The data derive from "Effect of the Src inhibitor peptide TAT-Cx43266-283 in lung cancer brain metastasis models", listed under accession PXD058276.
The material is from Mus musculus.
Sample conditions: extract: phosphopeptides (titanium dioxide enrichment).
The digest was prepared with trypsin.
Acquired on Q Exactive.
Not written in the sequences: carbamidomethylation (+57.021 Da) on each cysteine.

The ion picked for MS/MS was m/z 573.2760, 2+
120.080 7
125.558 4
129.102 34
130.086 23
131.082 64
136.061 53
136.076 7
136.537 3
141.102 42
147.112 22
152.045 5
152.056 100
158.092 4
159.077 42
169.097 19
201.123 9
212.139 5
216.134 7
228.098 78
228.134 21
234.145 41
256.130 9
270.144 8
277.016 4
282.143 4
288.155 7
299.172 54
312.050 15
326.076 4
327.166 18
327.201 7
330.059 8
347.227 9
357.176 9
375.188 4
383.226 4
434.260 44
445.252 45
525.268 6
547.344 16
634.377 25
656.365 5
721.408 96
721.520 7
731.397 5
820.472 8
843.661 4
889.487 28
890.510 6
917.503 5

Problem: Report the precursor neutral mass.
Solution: 1144.537 Da [(m/z − 1.00728) × 2].

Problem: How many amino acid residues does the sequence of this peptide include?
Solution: Its length is 11 residues.

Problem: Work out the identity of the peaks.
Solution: y(1)+ +K = 147.112, y(2)+ +S = 234.145, y(3)+ +L = 347.227, y(4)+ +S = 434.260, y(5)+ +I = 547.344, y(6)+ +S = 634.377, y(7)+ +S = 721.408, y(8)+ +V = 820.472, b(2)+ +SA = 159.077, b(3)+ +S[Phospho] = 326.076, y(1)-H2O+ = 129.102, y(1)-NH3+ = 130.086, y(2)-H2O+ = 216.134, y(9)-H3PO4+ = 889.487, y(9)-H3PO4++ = 445.252, b(3)-H3PO4+ = 228.098, b(4)-H3PO4+ = 327.166, a(2)+ = 131.082, int. SI = 201.123, int. SSI-H2O = 270.144, int. SSI = 288.155, int. SSIS = 375.188

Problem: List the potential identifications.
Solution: {"SAS[Phospho]VSSISLSK": "firm, 99%"}

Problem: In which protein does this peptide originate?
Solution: Son of sevenless homolog 1 (Sos1, Q62245), residues 1118 to 1128 (shared; other genes: 1).